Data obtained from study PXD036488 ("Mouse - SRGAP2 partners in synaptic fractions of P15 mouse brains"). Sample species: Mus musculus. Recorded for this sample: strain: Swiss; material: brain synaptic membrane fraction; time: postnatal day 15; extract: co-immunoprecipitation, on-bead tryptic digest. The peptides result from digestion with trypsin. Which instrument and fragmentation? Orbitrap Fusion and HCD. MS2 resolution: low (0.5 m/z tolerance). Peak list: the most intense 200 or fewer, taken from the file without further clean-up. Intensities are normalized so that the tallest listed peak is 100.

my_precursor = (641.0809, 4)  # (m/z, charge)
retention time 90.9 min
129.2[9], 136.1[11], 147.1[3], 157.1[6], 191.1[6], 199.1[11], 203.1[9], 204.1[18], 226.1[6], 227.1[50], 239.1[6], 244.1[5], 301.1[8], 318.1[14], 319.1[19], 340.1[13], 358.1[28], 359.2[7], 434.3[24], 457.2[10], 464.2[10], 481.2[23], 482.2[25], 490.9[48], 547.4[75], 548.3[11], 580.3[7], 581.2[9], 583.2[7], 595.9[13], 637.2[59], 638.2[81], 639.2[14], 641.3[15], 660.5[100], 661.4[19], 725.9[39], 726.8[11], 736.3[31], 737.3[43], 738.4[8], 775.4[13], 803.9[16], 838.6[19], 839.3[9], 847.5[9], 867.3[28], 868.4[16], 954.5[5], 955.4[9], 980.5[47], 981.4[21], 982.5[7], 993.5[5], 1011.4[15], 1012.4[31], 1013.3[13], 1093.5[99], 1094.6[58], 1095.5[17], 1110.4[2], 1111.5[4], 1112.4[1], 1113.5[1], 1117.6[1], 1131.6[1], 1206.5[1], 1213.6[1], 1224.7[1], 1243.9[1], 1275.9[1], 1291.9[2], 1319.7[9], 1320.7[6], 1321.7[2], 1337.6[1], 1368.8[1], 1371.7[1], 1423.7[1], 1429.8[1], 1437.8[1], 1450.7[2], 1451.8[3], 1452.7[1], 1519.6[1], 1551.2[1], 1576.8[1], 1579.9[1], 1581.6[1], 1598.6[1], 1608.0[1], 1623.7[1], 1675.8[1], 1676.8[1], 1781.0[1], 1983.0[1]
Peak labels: 660.5 = b11 2+, 1093.5 = b9, 547.4 = b9 2+, 637.2 = y6, 1094.6 = b9 M+1, 490.9 = b8 2+, 980.5 = b8, 737.3 = y20 3+ or b6-NH3, 725.9 = b12 2+, 736.3 = y7, 867.3 = y8 or b7, 434.3 = b7 2+ or y8 2+, 481.2 = y4, 981.4 = b8 M+1, 319.1 = y6 2+, 838.6 = b15-H2O 2+ or y16-H2O 2+, 204.1 = y2, 803.9 = b14 2+, 1011.4 = y10, 318.1 = y3, 595.9 = b10 2+, 775.4 = b13 2+, 136.1 = Imm-Y, 464.2 = y4-NH3, 1319.7 = b11, 847.5 = y16 2+ or b15 2+, 301.1 = y3-NH3, 580.3 = y5, 239.1 = b2, 1320.7 = b11 M+1, 993.5 = y10-H2O, 954.5 = y9, 147.1 = y1, 1450.7 = b12
Best candidate: THLRDMIILPEMVGSMVGVYNGK as its M+1 isotope (45%); alternatively THLRDMIILPEMVGSMVGVYN[Deamidated]GK (45%)
Protein match: Small ribosomal subunit protein uS19 (Rps15, P62843)
Residues: 78-100